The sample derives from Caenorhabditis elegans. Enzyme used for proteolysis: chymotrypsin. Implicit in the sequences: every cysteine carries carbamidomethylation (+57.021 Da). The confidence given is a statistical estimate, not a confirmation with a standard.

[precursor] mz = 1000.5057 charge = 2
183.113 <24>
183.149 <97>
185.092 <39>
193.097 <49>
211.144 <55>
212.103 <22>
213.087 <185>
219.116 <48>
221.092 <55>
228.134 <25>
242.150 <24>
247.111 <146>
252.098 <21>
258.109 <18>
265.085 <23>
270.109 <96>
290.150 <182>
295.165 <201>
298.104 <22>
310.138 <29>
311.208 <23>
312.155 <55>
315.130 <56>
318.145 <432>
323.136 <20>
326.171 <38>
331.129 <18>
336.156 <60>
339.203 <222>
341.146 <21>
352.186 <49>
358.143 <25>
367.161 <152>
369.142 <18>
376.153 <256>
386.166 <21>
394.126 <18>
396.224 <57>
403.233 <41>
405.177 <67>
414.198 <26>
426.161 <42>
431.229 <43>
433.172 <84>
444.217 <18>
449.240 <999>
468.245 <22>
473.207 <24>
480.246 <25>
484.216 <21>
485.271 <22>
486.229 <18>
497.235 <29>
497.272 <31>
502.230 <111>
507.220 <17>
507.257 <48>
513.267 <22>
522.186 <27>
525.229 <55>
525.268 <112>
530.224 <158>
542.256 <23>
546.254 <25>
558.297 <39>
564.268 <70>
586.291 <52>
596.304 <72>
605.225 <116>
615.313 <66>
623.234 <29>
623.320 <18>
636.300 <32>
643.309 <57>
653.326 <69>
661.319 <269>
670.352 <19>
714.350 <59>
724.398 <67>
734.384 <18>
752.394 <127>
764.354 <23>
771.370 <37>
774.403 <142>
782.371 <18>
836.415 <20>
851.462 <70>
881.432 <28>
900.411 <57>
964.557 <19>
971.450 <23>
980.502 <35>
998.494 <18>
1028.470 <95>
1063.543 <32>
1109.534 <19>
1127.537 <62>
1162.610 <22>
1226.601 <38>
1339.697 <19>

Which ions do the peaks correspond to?
ion	m/z
y(2)	295.165
y(3)	352.186
y(4)	449.240
y(5)	564.268
y(6)	661.319
y(7)	774.403
b(2)	247.111
b(3)	376.153
b(4)	473.207
b(5)	586.291
b(6)	714.350
b(7)	771.370
b(8)	900.411
b(9)	971.450
b(10)	1028.470
b(11)	1127.537
b(12)	1226.601
b(13)	1339.697
y(4)-H2O	431.229
y(5)-H2O	546.254
y(6)-H2O	643.309
b(2)-CH4SO	183.113
b(3)-CH4SO	312.155
b(3)-H2O	358.143
b(8)-CH4SO	836.415
b(11)-CH4SO	1063.543
b(11)-H2O	1109.534
b(12)-CH4SO	1162.610
a(2)	219.116
a(5)	558.297
AGV internal	228.134
GEA internal	258.109
DPG internal	270.109
PDP internal	310.138
QGE internal	315.130
PGY internal	318.145
VEP internal	326.171
PIQ internal	339.203
PDPG internal	367.161
QGEA internal	386.166
PIQG internal	396.224
DPGY internal	433.172
EPIQ internal	468.245
PIQGE internal	525.268
PDPGY internal	530.224
PIQGEA internal	596.304

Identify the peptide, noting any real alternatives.
M[+15.9949]VEPIQGEAGVVLPDPGYL
Conf.: confident

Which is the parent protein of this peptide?
Probable ornithine aminotransferase, mitochondrial (oatr-1, Q18040), residues 209 to 227.

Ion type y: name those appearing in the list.
y2, y3, y4, y5, y6 and y7.